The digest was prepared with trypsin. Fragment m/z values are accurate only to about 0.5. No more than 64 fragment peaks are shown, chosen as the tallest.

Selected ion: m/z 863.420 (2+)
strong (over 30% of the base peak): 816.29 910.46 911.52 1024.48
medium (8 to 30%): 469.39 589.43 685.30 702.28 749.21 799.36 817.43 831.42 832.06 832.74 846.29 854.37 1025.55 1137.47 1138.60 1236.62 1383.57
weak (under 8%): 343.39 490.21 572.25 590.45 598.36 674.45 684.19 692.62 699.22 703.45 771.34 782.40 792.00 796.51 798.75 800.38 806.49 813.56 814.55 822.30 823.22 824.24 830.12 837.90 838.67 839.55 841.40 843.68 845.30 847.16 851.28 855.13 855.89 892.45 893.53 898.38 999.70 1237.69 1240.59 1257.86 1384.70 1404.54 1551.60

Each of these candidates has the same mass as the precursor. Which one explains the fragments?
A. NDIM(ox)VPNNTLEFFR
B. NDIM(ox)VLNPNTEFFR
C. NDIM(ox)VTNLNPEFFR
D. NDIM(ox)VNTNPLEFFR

Answer: B

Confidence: very strong, 99%
Peak identities:
y3+	469.39
y4+	598.36
y5+	699.22
y6+	813.56
y7+	910.46
y8+	1024.48
y9+	1137.47
y10+	1236.62
y11+	1383.57
y12++	749.21
y13++	806.49
b4+	490.21
b5+	589.43
b6+	702.28
b7+	816.29
b12+	1404.54
b13+	1551.60
y7-H2O+	892.45
y7-NH3+	893.53
b5-NH3+	572.25
b6-H2O+	684.19
b6-NH3+	685.30
b7-NH3+	799.36
b11-NH3+	1240.59
a6+	674.45
parent-H2O++	854.37
b5+ isotope	590.45
b6+ isotope	703.45
b7-NH3+ isotope	800.38
b7+ isotope	817.43
y7+ isotope	911.52
y8+ isotope	1025.55
y9+ isotope	1138.60
y10+ isotope	1237.69
y11+ isotope	1384.70